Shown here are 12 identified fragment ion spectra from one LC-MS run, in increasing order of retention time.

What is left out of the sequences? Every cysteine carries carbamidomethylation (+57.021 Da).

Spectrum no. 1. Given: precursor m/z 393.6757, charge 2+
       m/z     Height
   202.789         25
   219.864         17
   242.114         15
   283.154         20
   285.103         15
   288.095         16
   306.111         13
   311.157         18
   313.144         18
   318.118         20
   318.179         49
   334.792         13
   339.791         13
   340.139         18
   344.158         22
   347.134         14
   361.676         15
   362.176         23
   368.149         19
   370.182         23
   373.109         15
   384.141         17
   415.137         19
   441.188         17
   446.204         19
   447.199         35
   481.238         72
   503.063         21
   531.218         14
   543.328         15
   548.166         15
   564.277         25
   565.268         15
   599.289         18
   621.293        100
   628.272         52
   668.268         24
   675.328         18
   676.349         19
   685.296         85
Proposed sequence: TGM(+15.99)YNGK - near certain
Monoisotopic mass: 785.3378 Da
From protein: Large ribosomal subunit protein bL32 (rpmF, B8GW65)
Species: Caulobacter vibrioides
Peak annotations: 621.293: y6-CH4SO, 685.296: y6, 481.238: y4, 628.272: y5, 318.179: y3, 564.277: y5-CH4SO, 668.268: y6-NH3, 242.114: b3-CH4SO, 361.676: parent-CH4SO^2, 306.111: b3

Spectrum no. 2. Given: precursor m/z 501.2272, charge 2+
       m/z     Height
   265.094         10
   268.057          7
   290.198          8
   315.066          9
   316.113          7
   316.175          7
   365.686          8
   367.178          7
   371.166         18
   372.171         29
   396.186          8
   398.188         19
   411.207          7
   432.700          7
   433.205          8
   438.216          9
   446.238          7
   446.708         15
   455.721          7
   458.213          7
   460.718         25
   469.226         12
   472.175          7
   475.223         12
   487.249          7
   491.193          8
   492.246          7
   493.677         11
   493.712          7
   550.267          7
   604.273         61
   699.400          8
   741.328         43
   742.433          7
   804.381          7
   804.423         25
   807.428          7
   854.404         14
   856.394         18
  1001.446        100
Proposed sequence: M(+15.99)LHEANDR - near certain
Monoisotopic mass: 1000.4396 Da
From protein: TetR-family transcriptional regulator (CCNA_02161, A0A0H3C9Q1)
Species: Caulobacter vibrioides
Peak annotations: 1001.446: parent, 604.273: y5, 741.328: y6, 398.188: b3, 371.166: y6^2, 854.404: y7, 475.223: y4, 469.226: parent-CH4SO^2

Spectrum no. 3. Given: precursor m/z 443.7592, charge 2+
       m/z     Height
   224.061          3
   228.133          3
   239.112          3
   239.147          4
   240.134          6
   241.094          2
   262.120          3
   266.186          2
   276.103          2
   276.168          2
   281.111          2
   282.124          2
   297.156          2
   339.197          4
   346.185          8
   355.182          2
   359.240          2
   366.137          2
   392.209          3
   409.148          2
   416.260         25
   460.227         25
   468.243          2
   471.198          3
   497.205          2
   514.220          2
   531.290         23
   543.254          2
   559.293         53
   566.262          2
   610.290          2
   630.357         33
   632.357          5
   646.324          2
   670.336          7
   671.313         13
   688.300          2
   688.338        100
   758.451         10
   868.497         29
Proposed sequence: QKVDGAIR - near certain
Monoisotopic mass: 885.5032 Da
From protein: Conserved membrane spanning protein (CCNA_01502, A0A0H3C885)
Species: Caulobacter vibrioides
Peak annotations: 630.357: y6, 416.260: y4, 531.290: y5, 758.451: y7, 240.134: b2-NH3, 239.147: b2-H2O, 339.197: b3-NH3, 359.240: y3
Looks chimeric with: TVEVNGNR [z=2] - 346.185: y3, 460.227: y4, 559.293: y5, 688.338: y6

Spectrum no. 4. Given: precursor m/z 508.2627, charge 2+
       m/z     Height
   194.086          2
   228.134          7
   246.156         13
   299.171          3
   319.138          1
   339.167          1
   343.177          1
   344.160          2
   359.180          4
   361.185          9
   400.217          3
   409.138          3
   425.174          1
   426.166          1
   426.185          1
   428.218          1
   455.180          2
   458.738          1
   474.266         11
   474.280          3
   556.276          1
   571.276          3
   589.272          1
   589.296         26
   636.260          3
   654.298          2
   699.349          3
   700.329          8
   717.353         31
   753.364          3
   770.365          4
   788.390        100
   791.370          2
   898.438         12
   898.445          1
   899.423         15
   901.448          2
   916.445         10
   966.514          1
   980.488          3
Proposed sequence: VQAQDIDAR - near certain
Monoisotopic mass: 1014.5094 Da
From protein: Intermediate filament-like cell shape determinant creS (creS, A0A0H3CD98)
Species: Caulobacter vibrioides
Peak annotations: 788.390: y7, 717.353: y6, 589.296: y5, 899.423: y8-NH3, 246.156: y2, 898.438: y8-H2O, 474.266: y4, 916.445: y8, 361.185: y3, 700.329: y6-NH3, 228.134: b2, 359.180: y6^2, 770.365: b7, 299.171: b3, 344.160: y3-NH3

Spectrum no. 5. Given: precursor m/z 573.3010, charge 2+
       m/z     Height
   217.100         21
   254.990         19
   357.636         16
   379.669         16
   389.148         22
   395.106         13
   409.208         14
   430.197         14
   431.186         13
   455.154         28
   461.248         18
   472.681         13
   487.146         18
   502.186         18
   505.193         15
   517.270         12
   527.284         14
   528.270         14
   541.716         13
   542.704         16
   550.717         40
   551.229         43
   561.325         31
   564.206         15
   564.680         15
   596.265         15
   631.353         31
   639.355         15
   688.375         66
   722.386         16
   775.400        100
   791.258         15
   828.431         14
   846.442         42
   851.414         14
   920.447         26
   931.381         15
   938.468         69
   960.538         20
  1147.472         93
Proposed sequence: ADLASGAVSQAR - very likely
Monoisotopic mass: 1144.5836 Da
From protein: Beta-glucosidase (CCNA_01019, A0A0H3C8F1)
Species: Caulobacter vibrioides
Peak annotations: 775.400: y8, 688.375: y7, 846.442: y9, 631.353: y6, 461.248: y4, 828.431: y9-H2O

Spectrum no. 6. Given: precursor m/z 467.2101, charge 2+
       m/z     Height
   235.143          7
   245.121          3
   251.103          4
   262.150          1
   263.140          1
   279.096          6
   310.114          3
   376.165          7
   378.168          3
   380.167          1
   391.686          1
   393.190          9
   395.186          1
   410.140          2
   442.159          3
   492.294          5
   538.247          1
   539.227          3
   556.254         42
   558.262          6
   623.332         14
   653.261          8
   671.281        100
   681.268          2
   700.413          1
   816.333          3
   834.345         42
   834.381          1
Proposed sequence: VYDYMSR - near certain
Monoisotopic mass: 932.4062 Da
From protein: Ribonucleoside-diphosphate reductase (CCNA_03607, A0A0H3CC10)
Species: Caulobacter vibrioides
Peak annotations: 671.281: y5, 556.254: y4, 834.345: y6, 393.190: y3, 653.261: y5-H2O, 235.143: a2, 376.165: y3-NH3, 279.096: YD internal, 251.103: YD-CO internal, 816.333: y6-H2O, 245.121: y2-NH3, 442.159: YDY internal, 539.227: y4-NH3, 378.168: b3, 410.140: DYM internal, 538.247: y4-H2O, 263.140: b2, 262.150: y2

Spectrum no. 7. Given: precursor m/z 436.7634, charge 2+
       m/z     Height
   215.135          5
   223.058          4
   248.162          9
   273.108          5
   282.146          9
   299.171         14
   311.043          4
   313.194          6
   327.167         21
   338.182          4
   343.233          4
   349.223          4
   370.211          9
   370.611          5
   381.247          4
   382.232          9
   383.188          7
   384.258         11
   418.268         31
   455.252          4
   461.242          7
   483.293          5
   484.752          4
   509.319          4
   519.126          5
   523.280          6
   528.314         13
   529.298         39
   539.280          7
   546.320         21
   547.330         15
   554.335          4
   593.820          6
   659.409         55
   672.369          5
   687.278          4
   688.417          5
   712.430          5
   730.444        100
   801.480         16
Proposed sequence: AAALQGLTK - near certain
Monoisotopic mass: 871.5127 Da
From protein: N-succinylarginine dihydrolase 1 (astB1, Q9AAL4)
Species: Caulobacter vibrioides
Peak annotations: 730.444: y7, 659.409: y6, 529.298: y5-NH3, 418.268: y4, 546.320: y5, 801.480: y8, 299.171: LQG internal, 528.314: y5-H2O, 370.211: ALQG internal, 248.162: y2, 712.430: y7-H2O, 343.233: y3-H2O

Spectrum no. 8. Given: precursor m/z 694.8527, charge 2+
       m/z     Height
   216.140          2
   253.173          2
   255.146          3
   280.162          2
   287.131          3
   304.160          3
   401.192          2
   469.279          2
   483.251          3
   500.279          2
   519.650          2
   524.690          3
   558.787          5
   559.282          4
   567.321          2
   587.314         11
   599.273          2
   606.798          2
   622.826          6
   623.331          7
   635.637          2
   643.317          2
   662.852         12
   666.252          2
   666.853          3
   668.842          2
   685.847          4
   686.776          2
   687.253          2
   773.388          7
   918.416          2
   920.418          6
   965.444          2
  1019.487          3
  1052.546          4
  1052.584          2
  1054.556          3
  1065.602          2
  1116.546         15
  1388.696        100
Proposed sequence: GSKPVM(+15.99)WSPVER - near certain
Monoisotopic mass: 1387.6918 Da
From protein: Isoleucine--tRNA ligase (ileS, Q9AAA5)
Species: Caulobacter vibrioides
Peak annotations: 1388.696: parent, 1116.546: y9, 662.852: parent-CH4SO^2, 587.314: y5, 623.331: y10^2 isotope, 773.388: y6, 920.418: y7, 622.826: y10^2, 558.787: y9^2, 685.847: parent-H2O^2, 1052.546: y9-CH4SO, 1019.487: y8, 255.146: b3-H2O, 483.251: y4-NH3, 304.160: y2, 287.131: y2-NH3, 469.279: b5, 500.279: y4, 599.273: b11-NH3^2

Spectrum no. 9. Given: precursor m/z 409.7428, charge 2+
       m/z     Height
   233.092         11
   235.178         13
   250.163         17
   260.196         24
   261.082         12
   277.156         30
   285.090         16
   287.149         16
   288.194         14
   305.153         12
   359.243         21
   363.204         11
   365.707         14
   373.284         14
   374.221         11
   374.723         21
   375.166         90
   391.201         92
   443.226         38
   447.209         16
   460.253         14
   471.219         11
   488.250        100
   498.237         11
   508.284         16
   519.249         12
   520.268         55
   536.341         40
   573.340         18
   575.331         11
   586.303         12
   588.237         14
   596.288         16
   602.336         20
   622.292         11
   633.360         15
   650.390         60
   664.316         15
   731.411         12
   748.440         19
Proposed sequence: APNYLIK - near certain
Monoisotopic mass: 817.4698 Da
From protein: Dihydroxy-acid dehydratase (CA606_06105, A0A290MWG7)
Species: Caulobacter vibrioides
Peak annotations: 650.390: y5, 536.341: y4, 260.196: y2, 633.360: y5-NH3, 365.707: y6-NH3^2, 373.284: y3, 374.221: y6^2

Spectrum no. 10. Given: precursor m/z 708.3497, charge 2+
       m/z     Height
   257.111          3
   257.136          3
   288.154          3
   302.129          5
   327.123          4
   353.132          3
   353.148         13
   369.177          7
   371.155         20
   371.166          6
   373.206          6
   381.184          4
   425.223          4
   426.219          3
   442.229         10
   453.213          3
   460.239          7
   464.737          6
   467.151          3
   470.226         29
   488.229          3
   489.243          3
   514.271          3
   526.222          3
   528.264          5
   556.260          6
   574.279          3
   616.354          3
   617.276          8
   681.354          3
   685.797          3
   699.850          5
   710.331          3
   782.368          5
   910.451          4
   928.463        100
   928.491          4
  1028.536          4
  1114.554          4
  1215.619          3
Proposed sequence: AETSVPTLDEPEK - near certain
Monoisotopic mass: 1414.6828 Da
From protein: Multimodular transpeptidase-transglycosylase PBP 1A (pbp1A, A0A0H3C701)
Species: Caulobacter vibrioides
Peak annotations: 928.463: y8, 470.226: b5-H2O, 371.155: b4-H2O, 617.276: y5, 460.239: a5, 464.737: y8^2, 373.206: y3, 556.260: PTLDE internal, 302.129: b3, 910.451: y8-H2O, 1114.554: y10, 288.154: TSV internal, 488.229: b5, 1215.619: y11, 514.271: y9^2

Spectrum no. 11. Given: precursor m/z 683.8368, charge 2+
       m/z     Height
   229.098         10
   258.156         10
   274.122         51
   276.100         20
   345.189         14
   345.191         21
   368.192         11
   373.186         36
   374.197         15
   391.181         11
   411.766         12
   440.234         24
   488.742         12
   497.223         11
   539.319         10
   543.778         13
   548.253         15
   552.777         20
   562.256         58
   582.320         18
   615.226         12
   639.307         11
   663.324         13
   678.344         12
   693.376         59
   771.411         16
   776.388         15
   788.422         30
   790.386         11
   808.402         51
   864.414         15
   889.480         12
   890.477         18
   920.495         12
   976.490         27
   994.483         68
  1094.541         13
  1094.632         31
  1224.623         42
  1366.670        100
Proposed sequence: AAMVWDGPVHAGR - very likely
Monoisotopic mass: 1365.6612 Da
From protein: Lysophospholipid acyltransferase (CCNA_00306, A0A0H3C491)
Species: Caulobacter vibrioides
Peak annotations: 1366.670: parent, 994.483: y9, 693.376: y7, 274.122: b3, 808.402: y8, 373.186: b4, 440.234: y4, 345.191: a4, 488.742: y9-H2O^2, 790.386: y8-H2O, 639.307: y12-H2O^2

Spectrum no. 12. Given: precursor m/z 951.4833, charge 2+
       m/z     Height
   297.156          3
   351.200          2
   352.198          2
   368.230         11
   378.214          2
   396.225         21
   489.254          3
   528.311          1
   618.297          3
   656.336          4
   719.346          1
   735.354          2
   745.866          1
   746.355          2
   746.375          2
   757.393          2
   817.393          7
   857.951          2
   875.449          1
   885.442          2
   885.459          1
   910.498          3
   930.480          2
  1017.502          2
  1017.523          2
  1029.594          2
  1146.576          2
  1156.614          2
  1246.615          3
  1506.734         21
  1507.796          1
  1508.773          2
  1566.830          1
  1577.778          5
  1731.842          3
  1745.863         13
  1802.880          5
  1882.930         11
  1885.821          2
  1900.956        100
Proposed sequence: VGPAAPYTQSIAQEAGWR - near certain
Monoisotopic mass: 1900.9432 Da
From protein: Pyridine nucleotide-disulfide oxidoreductase (CCNA_01598, A0A0H3C8H6)
Species: Caulobacter vibrioides
Peak annotations: 1506.734: y13, 396.225: b5, 1745.863: y16, 368.230: a5, 817.393: y7, 1577.778: y14, 1802.880: y17, 656.336: b7, 618.297: y5, 297.156: GPAA internal, 1246.615: y11, 489.254: y4, 1017.502: y9, 885.442: b9, 930.480: y8, 746.355: y6, 378.214: b5-H2O, 1156.614: b12, 757.393: b8

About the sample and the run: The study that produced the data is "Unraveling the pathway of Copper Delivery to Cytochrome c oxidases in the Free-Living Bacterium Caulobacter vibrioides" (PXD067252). The sample was sourced from Caulobacter vibrioides NA1000. The sample: strain: NA1000; material: whole cells. enzyme=trypsin. Recorded on timsTOF Pro.